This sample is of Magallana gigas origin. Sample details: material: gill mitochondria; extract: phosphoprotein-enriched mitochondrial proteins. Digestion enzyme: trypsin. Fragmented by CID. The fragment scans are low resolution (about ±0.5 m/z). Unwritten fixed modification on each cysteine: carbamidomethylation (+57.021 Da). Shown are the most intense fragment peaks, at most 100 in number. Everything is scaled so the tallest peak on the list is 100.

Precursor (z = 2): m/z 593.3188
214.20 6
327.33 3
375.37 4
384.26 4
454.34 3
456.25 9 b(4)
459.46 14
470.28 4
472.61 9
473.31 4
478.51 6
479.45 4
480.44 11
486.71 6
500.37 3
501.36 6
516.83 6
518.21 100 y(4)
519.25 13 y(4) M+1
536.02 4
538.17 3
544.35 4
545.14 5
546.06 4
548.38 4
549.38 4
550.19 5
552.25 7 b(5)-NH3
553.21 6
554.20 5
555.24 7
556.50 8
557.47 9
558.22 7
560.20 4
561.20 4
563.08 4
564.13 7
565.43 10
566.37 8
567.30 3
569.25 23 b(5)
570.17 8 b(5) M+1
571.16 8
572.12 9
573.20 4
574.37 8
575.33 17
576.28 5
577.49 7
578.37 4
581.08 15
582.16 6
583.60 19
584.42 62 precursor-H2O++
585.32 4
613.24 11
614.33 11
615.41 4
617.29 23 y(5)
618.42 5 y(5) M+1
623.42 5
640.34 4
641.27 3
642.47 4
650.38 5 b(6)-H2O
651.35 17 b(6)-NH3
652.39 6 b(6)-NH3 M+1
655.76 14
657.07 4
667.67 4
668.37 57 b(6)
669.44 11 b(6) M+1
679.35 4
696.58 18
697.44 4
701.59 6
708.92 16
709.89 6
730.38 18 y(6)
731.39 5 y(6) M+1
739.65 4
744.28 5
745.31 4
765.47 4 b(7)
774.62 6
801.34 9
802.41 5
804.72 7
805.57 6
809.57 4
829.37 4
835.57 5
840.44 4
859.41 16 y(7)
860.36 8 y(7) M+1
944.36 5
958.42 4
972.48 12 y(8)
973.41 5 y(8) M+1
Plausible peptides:
1) VNIELVPCNK | very strong
Modified residues: only the fixed ones; Elemental formula: C51H88N14O16S; Calculated mass: 1184.6223 Da; Cleavages seen: 6 of 9; Precursor neutral mass: 1184.623 Da; Stretches of unproven order: V1-N2, C8-K10